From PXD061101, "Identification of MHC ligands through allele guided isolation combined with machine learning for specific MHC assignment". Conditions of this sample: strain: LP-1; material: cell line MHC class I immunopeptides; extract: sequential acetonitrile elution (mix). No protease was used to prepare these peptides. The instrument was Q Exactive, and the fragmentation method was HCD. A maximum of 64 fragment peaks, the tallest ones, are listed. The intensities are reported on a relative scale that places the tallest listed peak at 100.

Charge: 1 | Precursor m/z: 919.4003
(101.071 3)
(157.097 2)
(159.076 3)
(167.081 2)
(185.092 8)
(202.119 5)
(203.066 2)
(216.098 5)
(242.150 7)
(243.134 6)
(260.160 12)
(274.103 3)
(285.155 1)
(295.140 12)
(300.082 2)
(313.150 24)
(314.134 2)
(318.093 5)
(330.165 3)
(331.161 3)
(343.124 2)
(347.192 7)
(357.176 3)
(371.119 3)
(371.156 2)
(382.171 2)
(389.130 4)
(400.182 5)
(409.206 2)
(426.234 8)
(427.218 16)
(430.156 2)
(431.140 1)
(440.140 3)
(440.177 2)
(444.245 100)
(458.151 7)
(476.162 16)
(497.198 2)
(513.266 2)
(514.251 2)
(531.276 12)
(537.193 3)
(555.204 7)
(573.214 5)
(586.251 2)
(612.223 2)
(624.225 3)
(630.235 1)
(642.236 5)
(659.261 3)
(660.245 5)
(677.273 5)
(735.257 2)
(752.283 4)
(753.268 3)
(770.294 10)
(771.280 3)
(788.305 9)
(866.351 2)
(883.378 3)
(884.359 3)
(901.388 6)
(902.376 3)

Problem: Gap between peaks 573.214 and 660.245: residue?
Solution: The difference is 87.031, which corresponds to serine (S), residue mass 87.032.

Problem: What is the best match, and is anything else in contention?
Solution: SADDSPSQL [0.99]

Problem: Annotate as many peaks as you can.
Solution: 101.071 is imm. Q; 157.097 is SP-CO internal; 159.076 is b2; 167.081 is SP-H2O internal; 185.092 is SP internal; 203.066 is DS internal; 216.098 is SQ internal; 242.150 is y2-H2O; 260.160 is y2; 274.103 is b3; 295.140 is PSQ-H2O internal; 300.082 is DDS-H2O internal; 313.150 is PSQ internal; 318.093 is DDS internal; 347.192 is y3; 371.119 is b4-H2O; 389.130 is b4; 400.182 is SPSQ internal; 426.234 is y4-H2O; 427.218 is y4-NH3; 444.245 is y4; 458.151 is b5-H2O; 476.162 is b5; 513.266 is y5-H2O; 514.251 is y5-NH3; 531.276 is y5; 555.204 is b6-H2O; 573.214 is b6; 642.236 is b7-H2O; 660.245 is b7; 770.294 is b8-H2O; 771.280 is b8-NH3; 788.305 is b8; 901.388 is precursor-H2O; 902.376 is precursor-NH3

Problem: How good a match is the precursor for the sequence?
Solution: Against the calculated m/z of 919.4003, the error is 0.0 ppm.